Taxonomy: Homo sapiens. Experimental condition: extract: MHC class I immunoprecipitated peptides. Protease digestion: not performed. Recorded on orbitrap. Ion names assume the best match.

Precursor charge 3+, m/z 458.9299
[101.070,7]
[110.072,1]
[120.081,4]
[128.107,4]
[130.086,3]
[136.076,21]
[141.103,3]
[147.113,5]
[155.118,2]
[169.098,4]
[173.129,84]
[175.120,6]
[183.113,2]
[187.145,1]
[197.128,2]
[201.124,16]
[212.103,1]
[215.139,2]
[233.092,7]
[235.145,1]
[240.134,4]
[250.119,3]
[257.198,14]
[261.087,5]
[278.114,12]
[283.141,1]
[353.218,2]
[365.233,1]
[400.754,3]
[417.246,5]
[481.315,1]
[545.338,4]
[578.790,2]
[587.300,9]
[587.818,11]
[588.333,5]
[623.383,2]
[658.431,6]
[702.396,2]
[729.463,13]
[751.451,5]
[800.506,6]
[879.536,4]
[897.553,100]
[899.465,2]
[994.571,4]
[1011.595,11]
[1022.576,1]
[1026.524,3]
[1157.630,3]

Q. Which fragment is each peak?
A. y1 +K = 147.113, y4 +AAQ = 417.246, y5 +K = 545.338, y6 +L = 658.431, y7 +A = 729.463, y7²⁺ = 365.233, y8 +A = 800.506, y8²⁺ = 400.754, y9 +P = 897.553, y10 +N = 1011.595, b2 +TV = 201.124, y1-NH3 = 130.086, y10-NH3 = 994.571, y11-NH3 = 1157.630, b2-H2O = 183.113, a2 = 173.129, int(PA-CO) = 141.103, int(PA) = 169.098, int(NP) = 212.103, int(PAA) = 240.134, int(YN-CO) = 250.119, int(YN) = 278.114, int(NPA) = 283.141, int(PAAL) = 353.218, int(PAALK) = 481.315, immonium Q = 101.070, immonium Y = 136.076

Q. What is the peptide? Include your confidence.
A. TVYNPAALKAAQK
Certainty: very high, 99%

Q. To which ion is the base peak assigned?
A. What appears at m/z 897.553 is y9, namely the last 9 residues (PAALKAAQK), charge 1+.

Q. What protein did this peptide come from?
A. RNA-binding protein 26 (RBM26, Q5T8P6), residues 697 to 709.

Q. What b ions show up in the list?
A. b2.

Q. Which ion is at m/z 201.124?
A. The peak at m/z 201.124 comes from b2, that is, the first 2 residues (TV), charge 1+.